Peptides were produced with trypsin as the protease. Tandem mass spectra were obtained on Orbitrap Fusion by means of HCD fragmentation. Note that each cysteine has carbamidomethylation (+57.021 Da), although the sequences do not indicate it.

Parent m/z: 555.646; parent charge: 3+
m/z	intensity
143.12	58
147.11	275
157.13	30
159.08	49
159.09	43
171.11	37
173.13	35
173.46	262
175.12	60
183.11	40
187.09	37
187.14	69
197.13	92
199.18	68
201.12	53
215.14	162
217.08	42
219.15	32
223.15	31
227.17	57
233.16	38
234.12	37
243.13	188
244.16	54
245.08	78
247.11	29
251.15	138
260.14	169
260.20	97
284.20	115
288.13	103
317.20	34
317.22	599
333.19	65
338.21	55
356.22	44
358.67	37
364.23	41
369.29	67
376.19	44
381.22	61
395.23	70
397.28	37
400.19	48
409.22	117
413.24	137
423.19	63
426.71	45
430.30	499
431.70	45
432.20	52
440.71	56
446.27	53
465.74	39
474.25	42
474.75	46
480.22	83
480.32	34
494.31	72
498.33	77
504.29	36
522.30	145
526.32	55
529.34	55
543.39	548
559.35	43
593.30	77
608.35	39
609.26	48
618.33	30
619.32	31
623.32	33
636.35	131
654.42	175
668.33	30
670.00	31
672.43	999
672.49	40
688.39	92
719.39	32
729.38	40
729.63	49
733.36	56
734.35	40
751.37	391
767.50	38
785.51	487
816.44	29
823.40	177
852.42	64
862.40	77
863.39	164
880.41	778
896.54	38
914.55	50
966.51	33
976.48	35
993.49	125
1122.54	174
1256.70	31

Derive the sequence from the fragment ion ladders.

The neutral mass of the precursor (m/z 555.646, 3+) is 1663.916 Da.

y ladder from the C-terminus, baseline water + proton = 19.018:
y1 147.11: +128.09 = K
y2 260.20: +113.09 = L/I
y3 317.22: +57.02 = G
y4 430.30: +113.08 = L/I
y5 543.39: +113.09 = L/I
y6 672.43: +129.04 = E
y7 785.51: +113.08 = L/I
y8 914.55: +129.04 = E
y ion 1256.70: +342.15 = an open gap
Final y -> MH+: 408.22 = an open gap

Reading from the N-terminal end, the b series starts at a proton (1.007):
b2 159.08: +158.07 = a gap consistent with A + S, or G + T
b4 409.22: +250.14 = a gap consistent with H + L/I
b5 522.30: +113.08 = L/I
b6 636.35: +114.05 = N
b7 751.37: +115.02 = D
b8 880.41: +129.04 = E
b9 993.49: +113.08 = L/I
b10 1122.54: +129.05 = E

Result: <gap 158.07><gap 250.14>LNDELELLGLK, incomplete where a mass is shown. L = Leu or Ile.

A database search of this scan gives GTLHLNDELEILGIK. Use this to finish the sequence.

GT weighs 158.069, for the gap of 158.07.
LH weighs 250.143, for the gap of 250.14.
Its calculated mass is 1663.914 Da, and the precursor gives 1663.916.

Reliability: firm
What each peak is: 147.11 y1 | 260.20 y2 | 317.22 y3 | 430.30 y4 | 543.39 y5 | 672.43 y6 | 785.51 y7 | 914.55 y8 | 1256.70 y11 | 159.08 b2 | 409.22 b4 | 522.30 b5 | 636.35 b6 | 751.37 b7 | 376.19 b7^2+ | 880.41 b8 | 440.71 b8^2+ | 993.49 b9 | 1122.54 b10 | 654.42 y6-H2O | 767.50 y7-H2O | 896.54 y8-H2O | 504.29 b5-H2O | 618.33 b6-H2O | 619.32 b6-NH3 | 733.36 b7-H2O | 734.35 b7-NH3 | 862.40 b8-H2O | 863.39 b8-NH3 | 431.70 b8-H2O^2+ | 432.20 b8-NH3^2+ | 976.48 b9-NH3 | 244.16 a3 | 381.22 a4 | 494.31 a5 | 608.35 a6 | 852.42 a8 | 143.12 int(LG-CO) | 171.11 int(LG) | 187.14 int(TL-CO) | 197.13 int(TL-H2O) | 199.18 int(IL-CO) | 215.14 int(TL) | 217.08 int(DE-CO) | 223.15 int(LH-CO) | 227.17 int(IL) | 243.13 int(EL) | 245.08 int(DE) | 251.15 int(LH) | 284.20 int(ILG) | 338.21 int(LEI-H2O) | 356.22 int(LEI) | 364.23 int(LHL) | 397.28 int(ILGI) | 413.24 int(EILG) | 480.22 int(HLND)